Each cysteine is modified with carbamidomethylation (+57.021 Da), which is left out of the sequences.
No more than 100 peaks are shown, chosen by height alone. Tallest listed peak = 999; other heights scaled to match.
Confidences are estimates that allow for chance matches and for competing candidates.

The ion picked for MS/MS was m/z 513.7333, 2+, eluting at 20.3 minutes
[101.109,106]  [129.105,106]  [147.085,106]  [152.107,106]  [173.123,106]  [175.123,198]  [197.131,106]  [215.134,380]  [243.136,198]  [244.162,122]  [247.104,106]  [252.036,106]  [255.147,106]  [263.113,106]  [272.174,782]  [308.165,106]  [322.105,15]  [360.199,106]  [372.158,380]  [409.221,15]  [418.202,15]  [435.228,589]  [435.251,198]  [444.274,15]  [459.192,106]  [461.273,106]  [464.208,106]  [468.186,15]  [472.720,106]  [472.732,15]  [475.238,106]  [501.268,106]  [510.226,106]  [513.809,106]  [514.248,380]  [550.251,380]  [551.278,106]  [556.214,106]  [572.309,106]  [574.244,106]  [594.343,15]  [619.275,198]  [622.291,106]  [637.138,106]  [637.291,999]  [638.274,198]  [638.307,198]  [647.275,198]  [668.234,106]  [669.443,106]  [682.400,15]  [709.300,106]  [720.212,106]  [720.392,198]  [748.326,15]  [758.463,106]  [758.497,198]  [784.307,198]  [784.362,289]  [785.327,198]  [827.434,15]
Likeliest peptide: ELM(+15.99)SDYPR
Assignment confidence: 0.99
PTMs: oxidation on M3; Theoretical neutral mass: 1025.4488 Da; Matched intensity: 46%; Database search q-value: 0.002; Observed mass: 1025.452 Da; Order taken from the database: E1-L2
Peak identities: y1 = 175.123 | y2 = 272.174 | y3 = 435.228 | y4 = 550.251 | y5 = 637.291 | y6 = 784.307 | b2 = 243.136 | y2-NH3 = 255.147 | y3-NH3 = 418.202 | y5-H2O = 619.275 | b3-H2O = 372.158 | b4-H2O = 459.192 | a2 = 215.134

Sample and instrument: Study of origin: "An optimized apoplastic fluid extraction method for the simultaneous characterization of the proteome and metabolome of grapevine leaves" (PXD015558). The sample was taken from Vitis vinifera. Sample details: material: leaf apoplastic fluid; extract: apoplastic proteins, methanol/ammonium acetate precipitated, in-gel trypsin digest. Digested with trypsin. The measurements were made on TripleTOF 6600.